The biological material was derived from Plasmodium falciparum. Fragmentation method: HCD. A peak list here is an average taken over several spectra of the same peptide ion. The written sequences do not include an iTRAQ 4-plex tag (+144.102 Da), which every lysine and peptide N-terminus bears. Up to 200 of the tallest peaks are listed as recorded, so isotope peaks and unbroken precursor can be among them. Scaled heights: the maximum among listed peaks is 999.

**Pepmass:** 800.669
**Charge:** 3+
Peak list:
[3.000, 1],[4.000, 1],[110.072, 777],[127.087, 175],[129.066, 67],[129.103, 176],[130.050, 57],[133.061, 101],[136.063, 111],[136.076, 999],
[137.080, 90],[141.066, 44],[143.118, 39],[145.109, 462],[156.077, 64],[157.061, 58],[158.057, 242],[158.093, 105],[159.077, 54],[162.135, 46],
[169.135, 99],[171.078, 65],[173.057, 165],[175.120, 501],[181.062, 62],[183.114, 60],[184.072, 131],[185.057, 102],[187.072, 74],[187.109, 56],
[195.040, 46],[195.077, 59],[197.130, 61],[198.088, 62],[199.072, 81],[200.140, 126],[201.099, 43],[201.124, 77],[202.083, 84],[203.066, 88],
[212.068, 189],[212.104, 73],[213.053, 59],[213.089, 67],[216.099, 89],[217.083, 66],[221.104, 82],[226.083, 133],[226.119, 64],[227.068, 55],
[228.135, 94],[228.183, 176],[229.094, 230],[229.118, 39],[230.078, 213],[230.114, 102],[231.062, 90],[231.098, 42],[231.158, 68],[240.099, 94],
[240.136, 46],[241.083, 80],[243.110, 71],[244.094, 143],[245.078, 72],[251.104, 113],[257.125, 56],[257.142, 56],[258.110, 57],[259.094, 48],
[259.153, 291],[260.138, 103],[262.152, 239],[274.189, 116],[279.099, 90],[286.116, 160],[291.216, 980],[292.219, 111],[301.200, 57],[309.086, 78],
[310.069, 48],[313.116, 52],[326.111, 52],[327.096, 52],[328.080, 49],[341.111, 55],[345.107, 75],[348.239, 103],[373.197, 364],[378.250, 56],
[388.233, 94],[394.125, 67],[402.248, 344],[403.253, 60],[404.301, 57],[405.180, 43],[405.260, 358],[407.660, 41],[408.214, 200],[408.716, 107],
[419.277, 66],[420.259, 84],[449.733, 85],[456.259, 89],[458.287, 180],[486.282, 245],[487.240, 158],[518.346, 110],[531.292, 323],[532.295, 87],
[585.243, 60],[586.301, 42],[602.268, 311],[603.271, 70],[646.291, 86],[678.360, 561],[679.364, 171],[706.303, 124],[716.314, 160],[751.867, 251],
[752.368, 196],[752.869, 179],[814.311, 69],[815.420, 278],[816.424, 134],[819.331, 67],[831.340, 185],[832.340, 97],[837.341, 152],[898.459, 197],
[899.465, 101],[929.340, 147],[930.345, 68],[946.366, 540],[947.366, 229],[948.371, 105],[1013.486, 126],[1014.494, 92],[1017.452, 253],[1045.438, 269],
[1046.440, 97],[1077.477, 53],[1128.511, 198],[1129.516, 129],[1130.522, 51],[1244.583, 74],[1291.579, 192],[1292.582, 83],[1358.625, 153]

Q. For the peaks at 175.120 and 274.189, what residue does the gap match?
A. gap=99.069; residue=valine (V); residue mass=99.068

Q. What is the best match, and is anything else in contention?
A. NNNDNDDVYDDM[Oxidation]HFEQVR - 0.99

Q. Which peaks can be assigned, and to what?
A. y_1 175.120 | y_2 274.189 | y_3 402.248 | y_4 531.292 | y_5 678.360 | y_6 815.420 | y_6 2+ 408.214 | y_8 1077.477 | b_1 259.153 | b_2 373.197 | b_3 487.240 | b_4 602.268 | b_5 716.314 | b_6 831.340 | b_7 946.366 | b_8 1045.438 | y_1-NH3 158.093 | y_4-H2O 2+ 257.142 | y_7-CH4SO 898.459 | y_8-CH4SO 1013.486 | y_9-CH4SO 1128.511 | y_10-CH4SO 1291.579 | b_4-NH3 585.243 | b_6-NH3 814.311 | b_7-NH3 929.340 | a_1 231.158 | a_8 1017.452 | DND internal 345.107 | YDD internal 394.125 | FEQ internal 405.180 | imm(H) 110.072 | imm(Y) 136.076 | tag ion 145.109 | imm(Y) iso1 137.080 | y_3 iso1 403.253 | y_6 2+ iso1 408.716 | y_4 iso1 532.295 | b_4 iso1 603.271 | y_5 iso1 679.364 | y_6 iso1 816.424 | b_6 iso1 832.340 | y_7-CH4SO iso1 899.465 | b_7-NH3 iso1 930.345 | b_7 iso1 947.366 | b_7 iso2 948.371 | y_8-CH4SO iso1 1014.494 | b_8 iso1 1046.440 | y_9-CH4SO iso1 1129.516 | y_9-CH4SO iso2 1130.522 | y_10-CH4SO iso1 1292.582

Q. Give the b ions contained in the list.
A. b1, b2, b3, b4, b5, b6, b7 and b8.

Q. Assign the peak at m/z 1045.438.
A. The peak at m/z 1045.438 is the ion b_8, which here means the first 8 residues (NNNDNDDV), charge 1+.

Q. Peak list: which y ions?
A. y1, y2, y3, y4, y5, y6 and y8.